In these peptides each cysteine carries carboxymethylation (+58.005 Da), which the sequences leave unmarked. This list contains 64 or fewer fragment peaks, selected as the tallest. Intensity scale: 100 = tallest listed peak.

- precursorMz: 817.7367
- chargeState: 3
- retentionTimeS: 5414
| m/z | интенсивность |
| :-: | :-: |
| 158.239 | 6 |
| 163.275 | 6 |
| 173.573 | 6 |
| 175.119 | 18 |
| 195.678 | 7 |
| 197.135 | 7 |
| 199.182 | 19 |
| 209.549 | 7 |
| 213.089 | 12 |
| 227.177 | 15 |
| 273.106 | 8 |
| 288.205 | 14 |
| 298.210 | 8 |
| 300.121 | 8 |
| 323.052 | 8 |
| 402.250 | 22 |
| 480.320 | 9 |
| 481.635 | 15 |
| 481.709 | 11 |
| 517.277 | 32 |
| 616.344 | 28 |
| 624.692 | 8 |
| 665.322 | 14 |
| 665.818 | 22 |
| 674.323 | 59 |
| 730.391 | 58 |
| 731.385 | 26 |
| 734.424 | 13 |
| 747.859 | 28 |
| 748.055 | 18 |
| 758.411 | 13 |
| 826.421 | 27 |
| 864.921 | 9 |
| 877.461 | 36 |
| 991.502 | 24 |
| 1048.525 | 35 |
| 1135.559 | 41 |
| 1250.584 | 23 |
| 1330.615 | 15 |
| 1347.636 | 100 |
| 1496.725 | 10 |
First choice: LIAQACVSIFPDSGNFNVDNIR, confident
PTMs: only the fixed ones
Formula: C107H167N29O35S
Precursor error: -0.7 ppm
Explained intensity: 78%
Backbone bonds with an ion: 15 of 21
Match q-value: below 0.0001
Protein match: T-complex protein 1 subunit theta (Cct8, P42932)
Residues: 182-203
Protein's organism: Mus musculus
Precursor neutral mass: 2450.188 Da
Order not fixed by the main ion series: Q4-I9
Marked peaks: 1347.636 is y12 | 674.323 is y12(2+) | 730.391 is y6 | 1135.559 is y10 | 877.461 is y7 | 1048.525 is y9 | 517.277 is y4 | 616.344 is y5 | 747.859 is y13(2+) | 826.421 is b8-H2O | 991.502 is y8 | 1250.584 is y11 | 665.818 is y12-NH3(2+) | 402.250 is y3 | 199.182 is a2 | 175.119 is y1 | 1330.615 is y12-NH3 | 227.177 is b2 | 288.205 is y2 | 665.322 is y12-H2O(2+) | 213.089 is internal-PD | 300.121 is internal-PDS | 298.210 is b3

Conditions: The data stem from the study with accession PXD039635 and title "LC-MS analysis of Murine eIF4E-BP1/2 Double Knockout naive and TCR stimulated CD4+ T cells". The biological material was derived from Mus musculus. The sample: material: CD4+ T cells. Protease used: trypsin. Data were collected on Orbitrap Fusion.